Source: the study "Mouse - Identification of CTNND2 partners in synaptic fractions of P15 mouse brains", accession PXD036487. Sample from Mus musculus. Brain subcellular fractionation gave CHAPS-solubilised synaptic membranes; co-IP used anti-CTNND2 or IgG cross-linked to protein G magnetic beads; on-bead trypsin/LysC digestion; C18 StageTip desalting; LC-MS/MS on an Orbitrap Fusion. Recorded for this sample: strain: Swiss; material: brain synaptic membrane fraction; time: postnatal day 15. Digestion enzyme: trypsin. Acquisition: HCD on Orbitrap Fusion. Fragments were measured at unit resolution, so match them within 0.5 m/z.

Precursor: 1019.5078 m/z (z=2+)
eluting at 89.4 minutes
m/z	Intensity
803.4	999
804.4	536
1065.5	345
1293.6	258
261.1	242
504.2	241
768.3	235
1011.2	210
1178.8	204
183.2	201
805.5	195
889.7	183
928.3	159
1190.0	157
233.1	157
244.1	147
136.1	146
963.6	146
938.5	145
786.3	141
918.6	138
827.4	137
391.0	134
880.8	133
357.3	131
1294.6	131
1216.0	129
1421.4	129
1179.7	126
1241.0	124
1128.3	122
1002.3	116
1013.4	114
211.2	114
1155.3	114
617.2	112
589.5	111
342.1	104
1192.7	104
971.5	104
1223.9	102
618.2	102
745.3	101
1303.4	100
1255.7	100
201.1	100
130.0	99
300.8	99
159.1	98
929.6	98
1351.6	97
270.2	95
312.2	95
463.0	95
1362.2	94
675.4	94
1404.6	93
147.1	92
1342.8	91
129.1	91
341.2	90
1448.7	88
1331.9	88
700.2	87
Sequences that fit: {"LFQDLQDLFDPSRNMAK": "99%"}
PTMs: none | Elemental formula: C90H140N24O28S | Matched intensity: 37% | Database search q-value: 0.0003 | Source protein: Rap guanine nucleotide exchange factor 2 (Rapgef2, Q8CHG7) | Residues: 836-852
Explained peaks:
mz,ion
129.1,y1-18
147.1,y1
201.1,y2-17
233.1,a2
261.1,b2
504.2,b4
745.3,b6
786.3,y7-17
803.4,y7
804.4,y7 isotope
889.7,y15^2+
1065.5,y9
1293.6,y11
1294.6,y11 isotope